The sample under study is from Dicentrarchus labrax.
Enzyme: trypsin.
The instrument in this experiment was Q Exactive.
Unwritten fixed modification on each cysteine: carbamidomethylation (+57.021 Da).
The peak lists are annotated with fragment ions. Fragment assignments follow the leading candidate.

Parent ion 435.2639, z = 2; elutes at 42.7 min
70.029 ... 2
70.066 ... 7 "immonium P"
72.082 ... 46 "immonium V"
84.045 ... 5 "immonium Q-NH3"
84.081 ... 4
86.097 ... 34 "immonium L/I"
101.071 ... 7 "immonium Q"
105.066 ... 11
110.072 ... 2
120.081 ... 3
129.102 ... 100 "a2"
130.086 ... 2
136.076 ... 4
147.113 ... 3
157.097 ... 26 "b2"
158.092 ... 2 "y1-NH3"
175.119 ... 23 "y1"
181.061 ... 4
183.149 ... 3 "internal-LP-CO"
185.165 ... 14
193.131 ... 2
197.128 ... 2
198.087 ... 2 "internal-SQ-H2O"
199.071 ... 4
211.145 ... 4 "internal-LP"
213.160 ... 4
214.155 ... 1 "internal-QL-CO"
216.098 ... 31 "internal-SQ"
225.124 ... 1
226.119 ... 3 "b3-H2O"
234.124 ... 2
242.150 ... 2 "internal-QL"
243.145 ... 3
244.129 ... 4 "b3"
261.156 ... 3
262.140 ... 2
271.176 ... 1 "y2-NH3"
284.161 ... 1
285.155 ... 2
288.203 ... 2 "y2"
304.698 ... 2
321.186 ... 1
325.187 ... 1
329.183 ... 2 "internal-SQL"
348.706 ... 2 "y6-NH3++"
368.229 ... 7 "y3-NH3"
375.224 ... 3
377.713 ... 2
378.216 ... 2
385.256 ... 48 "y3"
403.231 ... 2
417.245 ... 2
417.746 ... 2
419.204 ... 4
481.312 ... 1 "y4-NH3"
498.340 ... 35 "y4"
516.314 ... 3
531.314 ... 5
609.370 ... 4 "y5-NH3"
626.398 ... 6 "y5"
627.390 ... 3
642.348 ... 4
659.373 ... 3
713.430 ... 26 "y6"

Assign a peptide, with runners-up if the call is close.
GVSQLPLR 99%

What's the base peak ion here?
The peak at m/z 129.102 is a2: the first 2 residues (GV), charge 1+, minus CO.

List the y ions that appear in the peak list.
y1, y2, y3, y4, y5 and y6.